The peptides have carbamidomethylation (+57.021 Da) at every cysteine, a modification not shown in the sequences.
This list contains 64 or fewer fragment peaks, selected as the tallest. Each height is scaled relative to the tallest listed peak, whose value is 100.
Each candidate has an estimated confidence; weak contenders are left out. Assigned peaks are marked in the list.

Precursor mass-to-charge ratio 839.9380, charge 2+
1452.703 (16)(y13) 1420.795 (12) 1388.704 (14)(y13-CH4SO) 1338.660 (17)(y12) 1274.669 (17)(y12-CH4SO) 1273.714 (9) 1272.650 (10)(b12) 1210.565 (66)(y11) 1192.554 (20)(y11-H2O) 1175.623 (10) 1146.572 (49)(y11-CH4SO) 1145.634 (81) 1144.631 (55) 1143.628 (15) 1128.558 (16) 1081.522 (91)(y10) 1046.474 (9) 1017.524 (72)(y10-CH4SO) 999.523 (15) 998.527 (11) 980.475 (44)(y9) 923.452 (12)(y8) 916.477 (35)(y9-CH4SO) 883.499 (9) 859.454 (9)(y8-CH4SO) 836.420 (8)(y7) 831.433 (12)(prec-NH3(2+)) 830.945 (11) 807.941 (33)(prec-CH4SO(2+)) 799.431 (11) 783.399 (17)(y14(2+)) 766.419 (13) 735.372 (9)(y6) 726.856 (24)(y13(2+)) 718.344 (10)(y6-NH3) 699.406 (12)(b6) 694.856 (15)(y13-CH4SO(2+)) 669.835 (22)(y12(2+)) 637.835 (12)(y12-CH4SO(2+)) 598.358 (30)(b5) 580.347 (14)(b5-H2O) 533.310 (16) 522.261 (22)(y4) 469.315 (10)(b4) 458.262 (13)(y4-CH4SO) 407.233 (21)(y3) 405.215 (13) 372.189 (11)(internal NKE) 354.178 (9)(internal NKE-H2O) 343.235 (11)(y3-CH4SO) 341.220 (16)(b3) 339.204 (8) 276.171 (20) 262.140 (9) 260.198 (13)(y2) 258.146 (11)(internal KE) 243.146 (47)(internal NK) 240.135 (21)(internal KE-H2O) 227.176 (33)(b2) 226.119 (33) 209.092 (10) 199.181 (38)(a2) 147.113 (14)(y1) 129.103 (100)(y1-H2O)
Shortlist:
1. ILNKETGSTNVDM(+15.99)LK	99%
Modifications: oxidation on M13 | Formula: C70H123N19O26S | Theoretical neutral mass: 1677.8607 Da | Mass error: +0.4 ppm | Bond coverage: 13 of 14 | Measured neutral mass: 1677.861 Da

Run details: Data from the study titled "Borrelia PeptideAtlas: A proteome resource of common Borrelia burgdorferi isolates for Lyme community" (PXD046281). The sample was taken from Borreliella burgdorferi. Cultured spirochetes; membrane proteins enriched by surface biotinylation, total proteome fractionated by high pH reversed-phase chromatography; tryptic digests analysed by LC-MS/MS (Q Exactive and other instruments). Experimental condition: run type: fraction series; strain: B31-5A4; extract: total proteome, high pH reversed-phase fractionation; fraction: fraction 13.